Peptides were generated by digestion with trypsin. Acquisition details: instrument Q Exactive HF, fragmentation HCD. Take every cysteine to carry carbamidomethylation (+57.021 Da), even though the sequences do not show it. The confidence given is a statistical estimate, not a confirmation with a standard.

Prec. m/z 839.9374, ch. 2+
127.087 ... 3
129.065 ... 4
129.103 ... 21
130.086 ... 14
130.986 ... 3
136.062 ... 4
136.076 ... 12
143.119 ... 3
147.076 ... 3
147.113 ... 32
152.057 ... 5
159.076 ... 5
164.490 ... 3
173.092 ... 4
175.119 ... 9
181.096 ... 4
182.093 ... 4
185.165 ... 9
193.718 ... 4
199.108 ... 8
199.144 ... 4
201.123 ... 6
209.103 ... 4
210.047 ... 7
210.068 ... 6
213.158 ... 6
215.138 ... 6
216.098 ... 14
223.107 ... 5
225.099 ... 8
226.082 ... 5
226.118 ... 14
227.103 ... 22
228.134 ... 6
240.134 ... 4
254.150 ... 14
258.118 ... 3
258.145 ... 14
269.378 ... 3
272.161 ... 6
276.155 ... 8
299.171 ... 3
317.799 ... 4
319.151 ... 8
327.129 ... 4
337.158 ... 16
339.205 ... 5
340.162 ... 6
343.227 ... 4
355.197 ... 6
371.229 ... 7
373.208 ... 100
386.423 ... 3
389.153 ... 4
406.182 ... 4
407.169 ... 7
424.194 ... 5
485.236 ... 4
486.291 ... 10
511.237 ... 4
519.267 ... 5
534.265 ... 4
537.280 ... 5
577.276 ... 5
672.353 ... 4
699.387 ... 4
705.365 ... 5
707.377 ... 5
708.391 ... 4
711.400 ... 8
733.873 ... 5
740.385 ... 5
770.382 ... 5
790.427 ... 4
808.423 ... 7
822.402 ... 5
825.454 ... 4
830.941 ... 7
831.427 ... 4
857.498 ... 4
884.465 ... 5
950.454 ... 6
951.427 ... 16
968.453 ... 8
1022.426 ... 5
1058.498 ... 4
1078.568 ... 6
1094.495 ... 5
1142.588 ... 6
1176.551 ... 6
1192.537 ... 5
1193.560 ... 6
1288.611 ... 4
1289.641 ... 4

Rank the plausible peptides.
QAHSLGLM[Oxidation]NPQIPEK 0.99

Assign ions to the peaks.
- y3, 373.208
- y1, 147.113
- internal PE, 227.103
- y1-H2O, 129.103
- b3, 337.158
- b9-NH3, 951.427
- y1-NH3, 130.086
- internal PQ, 226.118
- y2-H2O, 258.145
- y4, 486.291
- internal HS, 225.099
- internal PE-CO, 199.108
- b9, 968.453
- y6, 711.400
- y2, 276.155
- b3-H2O, 319.151
- b4-NH3, 407.169
- internal SLGL, 371.229
- y7-NH3, 808.423
- parent-H2O++, 830.941
- y3-H2O, 355.197
- internal NPQ, 340.162
- b11-NH3, 1176.551
- internal SL, 201.123
- b9-H2O, 950.454
- b11, 1193.560
- y10, 1142.588
- b6-NH3, 577.276
- b7, 707.377
- b5-H2O, 519.267
- y13++, 740.385
- internal PQI, 339.205
- b4, 424.194
- b5, 537.280
- parent-NH3++, 831.427
- b4-H2O, 406.182
- b12-NH3, 1289.641
- b2-H2O, 182.093
- y7, 825.454
- internal AH, 209.103

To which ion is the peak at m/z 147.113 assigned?
It is y1 at m/z 147.113: the last residue (K), charge 1+.